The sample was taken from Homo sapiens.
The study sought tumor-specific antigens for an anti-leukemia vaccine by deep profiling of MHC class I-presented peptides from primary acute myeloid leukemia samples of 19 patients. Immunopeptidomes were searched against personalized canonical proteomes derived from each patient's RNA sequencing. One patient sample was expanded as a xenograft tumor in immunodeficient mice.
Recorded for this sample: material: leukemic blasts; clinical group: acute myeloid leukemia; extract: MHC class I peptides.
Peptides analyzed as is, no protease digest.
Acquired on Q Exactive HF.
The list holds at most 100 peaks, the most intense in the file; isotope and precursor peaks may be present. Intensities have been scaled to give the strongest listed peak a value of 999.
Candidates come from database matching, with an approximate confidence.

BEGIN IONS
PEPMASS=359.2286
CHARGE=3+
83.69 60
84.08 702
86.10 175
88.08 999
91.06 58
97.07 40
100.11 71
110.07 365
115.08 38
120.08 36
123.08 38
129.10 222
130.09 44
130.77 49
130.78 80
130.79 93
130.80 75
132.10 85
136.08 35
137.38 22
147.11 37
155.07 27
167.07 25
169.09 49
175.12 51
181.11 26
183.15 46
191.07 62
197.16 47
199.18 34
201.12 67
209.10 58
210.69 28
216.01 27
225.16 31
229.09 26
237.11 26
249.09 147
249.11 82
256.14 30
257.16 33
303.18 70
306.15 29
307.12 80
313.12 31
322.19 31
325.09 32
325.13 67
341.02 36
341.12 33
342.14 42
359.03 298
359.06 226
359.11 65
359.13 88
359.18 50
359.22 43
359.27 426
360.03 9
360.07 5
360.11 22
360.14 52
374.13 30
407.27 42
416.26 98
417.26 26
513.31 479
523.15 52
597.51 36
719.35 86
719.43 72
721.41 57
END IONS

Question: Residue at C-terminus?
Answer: R, arginine.

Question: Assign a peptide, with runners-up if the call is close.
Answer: KLLAHPLQR
How sure: near certain, 99%
Other possibilities: none

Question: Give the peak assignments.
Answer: y1 175.12; y2 303.18; y3 416.26; y4 513.31; y4^2 257.16; y6 721.41; b2-NH3 225.16; int LAH 322.19; imm K-NH3 84.08; imm L/I 86.10; imm H 110.07; y3 iso1 417.26

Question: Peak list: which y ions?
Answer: y1, y2, y3, y4 and y6.